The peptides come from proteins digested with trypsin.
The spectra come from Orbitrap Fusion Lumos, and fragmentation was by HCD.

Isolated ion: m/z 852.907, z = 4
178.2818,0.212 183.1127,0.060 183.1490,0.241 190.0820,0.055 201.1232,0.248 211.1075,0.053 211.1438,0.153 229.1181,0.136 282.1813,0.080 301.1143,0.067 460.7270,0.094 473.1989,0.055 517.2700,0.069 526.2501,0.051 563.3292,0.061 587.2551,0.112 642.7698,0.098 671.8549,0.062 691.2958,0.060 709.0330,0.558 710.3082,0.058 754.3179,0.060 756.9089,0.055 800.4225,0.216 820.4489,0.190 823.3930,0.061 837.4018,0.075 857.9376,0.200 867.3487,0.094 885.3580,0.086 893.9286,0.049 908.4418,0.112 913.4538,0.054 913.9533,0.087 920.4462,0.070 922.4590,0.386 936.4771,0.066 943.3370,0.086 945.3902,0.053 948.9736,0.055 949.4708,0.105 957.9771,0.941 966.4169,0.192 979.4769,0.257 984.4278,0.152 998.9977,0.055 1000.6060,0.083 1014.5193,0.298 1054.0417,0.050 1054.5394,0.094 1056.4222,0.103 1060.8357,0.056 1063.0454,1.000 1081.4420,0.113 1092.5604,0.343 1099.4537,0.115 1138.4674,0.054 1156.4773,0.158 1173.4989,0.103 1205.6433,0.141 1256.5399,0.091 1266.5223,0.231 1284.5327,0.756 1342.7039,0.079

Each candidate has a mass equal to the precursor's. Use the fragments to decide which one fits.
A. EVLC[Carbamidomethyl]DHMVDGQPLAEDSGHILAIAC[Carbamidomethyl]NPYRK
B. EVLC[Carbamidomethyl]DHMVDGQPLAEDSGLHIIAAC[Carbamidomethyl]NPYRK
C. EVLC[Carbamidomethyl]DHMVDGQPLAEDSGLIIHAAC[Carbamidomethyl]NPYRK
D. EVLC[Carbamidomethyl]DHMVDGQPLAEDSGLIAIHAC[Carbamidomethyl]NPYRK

EVLC[Carbamidomethyl]DHMVDGQPLAEDSGLHIIAAC[Carbamidomethyl]NPYRK (B). Compare the matched b and y ions: 23 for A, 26 for B, 24 for C and 23 for D.

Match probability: 99%
Peaks accounted for: 183.1490 [int. PL-CO], 201.1232 [a2], 211.1075 [b2-H2O], 211.1438 [int. PL], 229.1181 [b2], 282.1813 [int. PLA], 301.1143 [int. DGQ], 526.2501 [int. PLAED], 563.3292 [y4], 642.7698 [b11 2+], 671.8549 [y11 2+], 691.2958 [b12 2+], 709.0330 [y19 3+], 754.3179 [b6], 756.9089 [y13 2+], 800.4225 [y14 2+], 837.4018 [y6], 857.9376 [y15 2+], 867.3487 [b7-H2O], 885.3580 [b7], 908.4418 [y7], 913.4538 [y16-H2O 2+], 913.9533 [y16-NH3 2+], 922.4590 [y16 2+], 948.9736 [y17-H2O 2+], 949.4708 [y17-NH3 2+], 957.9771 [y17 2+], 966.4169 [b8-H2O], 979.4769 [y8], 984.4278 [b8], 1014.5193 [y18 2+], 1054.0417 [y19-H2O 2+], 1054.5394 [y19-NH3 2+], 1060.8357 [y28 3+], 1063.0454 [y19 2+], 1081.4420 [b9-H2O], 1092.5604 [y9], 1099.4537 [b9], 1138.4674 [b10-H2O], 1156.4773 [b10], 1205.6433 [y10], 1256.5399 [a11], 1266.5223 [b11-H2O], 1284.5327 [b11], 1342.7039 [y11]